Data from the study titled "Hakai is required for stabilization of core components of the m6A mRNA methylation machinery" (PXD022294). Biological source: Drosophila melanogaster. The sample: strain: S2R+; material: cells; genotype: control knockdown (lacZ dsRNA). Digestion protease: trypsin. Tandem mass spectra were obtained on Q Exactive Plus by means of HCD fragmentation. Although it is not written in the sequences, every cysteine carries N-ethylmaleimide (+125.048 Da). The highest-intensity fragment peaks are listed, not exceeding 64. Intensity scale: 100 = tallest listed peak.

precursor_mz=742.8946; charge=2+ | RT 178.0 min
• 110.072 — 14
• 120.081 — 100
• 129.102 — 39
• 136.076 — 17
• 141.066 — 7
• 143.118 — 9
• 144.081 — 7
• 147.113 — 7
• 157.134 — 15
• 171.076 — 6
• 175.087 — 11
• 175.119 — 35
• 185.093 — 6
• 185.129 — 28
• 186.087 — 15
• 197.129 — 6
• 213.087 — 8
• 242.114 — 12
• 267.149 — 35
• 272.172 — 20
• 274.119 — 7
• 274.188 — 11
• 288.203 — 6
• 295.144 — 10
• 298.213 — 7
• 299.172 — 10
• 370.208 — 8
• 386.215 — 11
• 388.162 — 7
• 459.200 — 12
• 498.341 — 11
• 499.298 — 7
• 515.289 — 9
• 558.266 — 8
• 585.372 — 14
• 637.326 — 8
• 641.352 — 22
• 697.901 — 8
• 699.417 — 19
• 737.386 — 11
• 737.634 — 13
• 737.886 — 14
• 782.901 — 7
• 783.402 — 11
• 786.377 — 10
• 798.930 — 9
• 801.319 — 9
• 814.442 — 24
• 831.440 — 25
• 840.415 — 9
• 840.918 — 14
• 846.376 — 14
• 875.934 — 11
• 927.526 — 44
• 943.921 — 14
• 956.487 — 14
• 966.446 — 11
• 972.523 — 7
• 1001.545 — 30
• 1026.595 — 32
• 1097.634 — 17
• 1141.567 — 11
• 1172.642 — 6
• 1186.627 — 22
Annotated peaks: 175.12 y1 +R; 288.20 y2 +L; 972.52 y8; 1172.64 y10 +SL; 242.11 b3 +SGP; 110.07 imm(H); 120.08 imm(F)
Interpretation: SGPASLDFLAHTLR
Assignment confidence: very likely
Chemical formula: C66H105N19O20
Mass error: -2.5 ppm
Intensity explained: 18%
Cleavages seen: 5 of 13
Taxon: Drosophila melanogaster
Precursor neutral mass: 1483.775 Da